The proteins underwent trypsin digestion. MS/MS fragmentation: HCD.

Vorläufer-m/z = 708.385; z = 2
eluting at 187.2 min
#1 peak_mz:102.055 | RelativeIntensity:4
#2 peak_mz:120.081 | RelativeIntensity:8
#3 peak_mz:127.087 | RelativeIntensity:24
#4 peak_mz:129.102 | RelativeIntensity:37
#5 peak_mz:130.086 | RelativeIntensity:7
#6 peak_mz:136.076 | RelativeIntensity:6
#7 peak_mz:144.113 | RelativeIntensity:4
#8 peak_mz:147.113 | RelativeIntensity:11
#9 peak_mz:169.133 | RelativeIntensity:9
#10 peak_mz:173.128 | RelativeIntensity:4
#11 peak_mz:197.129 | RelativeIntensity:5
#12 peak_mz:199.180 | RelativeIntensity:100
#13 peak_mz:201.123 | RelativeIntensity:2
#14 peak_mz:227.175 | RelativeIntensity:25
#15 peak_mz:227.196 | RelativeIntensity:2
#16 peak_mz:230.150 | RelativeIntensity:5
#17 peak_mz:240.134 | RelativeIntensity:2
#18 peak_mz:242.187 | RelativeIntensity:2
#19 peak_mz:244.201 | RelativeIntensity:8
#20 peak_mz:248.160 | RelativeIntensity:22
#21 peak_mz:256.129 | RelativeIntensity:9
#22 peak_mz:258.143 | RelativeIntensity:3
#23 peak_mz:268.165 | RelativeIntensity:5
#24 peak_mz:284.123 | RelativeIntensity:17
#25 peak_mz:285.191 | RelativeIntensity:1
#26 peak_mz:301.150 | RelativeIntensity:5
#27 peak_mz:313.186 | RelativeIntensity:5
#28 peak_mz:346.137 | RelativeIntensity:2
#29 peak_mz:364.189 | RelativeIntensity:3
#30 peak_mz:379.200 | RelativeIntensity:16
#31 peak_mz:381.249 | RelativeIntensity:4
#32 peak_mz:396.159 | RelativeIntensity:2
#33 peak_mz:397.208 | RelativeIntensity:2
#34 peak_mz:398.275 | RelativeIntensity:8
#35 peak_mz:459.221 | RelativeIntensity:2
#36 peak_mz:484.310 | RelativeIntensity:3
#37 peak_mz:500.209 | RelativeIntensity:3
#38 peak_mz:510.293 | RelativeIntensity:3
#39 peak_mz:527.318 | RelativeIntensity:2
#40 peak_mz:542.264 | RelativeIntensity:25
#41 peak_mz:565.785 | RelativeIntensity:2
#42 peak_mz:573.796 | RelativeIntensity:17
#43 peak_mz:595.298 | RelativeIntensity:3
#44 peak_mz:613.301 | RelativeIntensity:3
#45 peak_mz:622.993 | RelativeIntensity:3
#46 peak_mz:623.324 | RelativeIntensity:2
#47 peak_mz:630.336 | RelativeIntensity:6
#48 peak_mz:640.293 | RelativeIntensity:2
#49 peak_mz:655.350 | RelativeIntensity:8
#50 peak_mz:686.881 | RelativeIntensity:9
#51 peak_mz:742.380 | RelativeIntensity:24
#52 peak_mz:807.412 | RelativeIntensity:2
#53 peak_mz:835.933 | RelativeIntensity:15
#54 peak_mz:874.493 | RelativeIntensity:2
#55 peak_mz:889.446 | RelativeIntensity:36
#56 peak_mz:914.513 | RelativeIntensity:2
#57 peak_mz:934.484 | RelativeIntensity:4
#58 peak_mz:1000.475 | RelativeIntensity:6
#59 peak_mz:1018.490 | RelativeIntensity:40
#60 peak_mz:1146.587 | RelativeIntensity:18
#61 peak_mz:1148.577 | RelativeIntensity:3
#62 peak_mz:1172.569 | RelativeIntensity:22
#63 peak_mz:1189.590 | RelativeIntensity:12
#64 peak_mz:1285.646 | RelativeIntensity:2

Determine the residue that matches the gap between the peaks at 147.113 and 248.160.
Measured gap 101.047 versus residue mass 101.048: a match to threonine (T).

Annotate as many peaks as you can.
147.113,y1
248.160,y2
379.200,y3
542.264,y4
655.350,y5
742.380,y6
889.446,y7
1018.490,y8
1146.587,y9
573.796,y9²⁺
630.336,y10²⁺
398.275,b3
527.318,b4
130.086,y1-NH3
230.150,y2-H2O
1000.475,y8-H2O
381.249,b3-NH3
510.293,b4-NH3
129.102,a1
242.187,a2
173.128,int. SI-CO
201.123,int. SI
240.134,int. KE-H2O
258.143,int. KE
364.189,int. SIY
396.159,int. YMT
102.055,immonium E
120.081,immonium F
136.076,immonium Y

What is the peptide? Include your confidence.
- [Carbamyl]-LIKEFSIYMTK	0.99

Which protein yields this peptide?
Aspartate aminotransferase, mitochondrial (GOT2, P00505), residues 394 to 404.

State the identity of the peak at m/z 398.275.
Peak m/z 398.275 -> b3: the first 3 residues (LIK), charge 1+.

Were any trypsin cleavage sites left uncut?
Uncut after K3; total 1.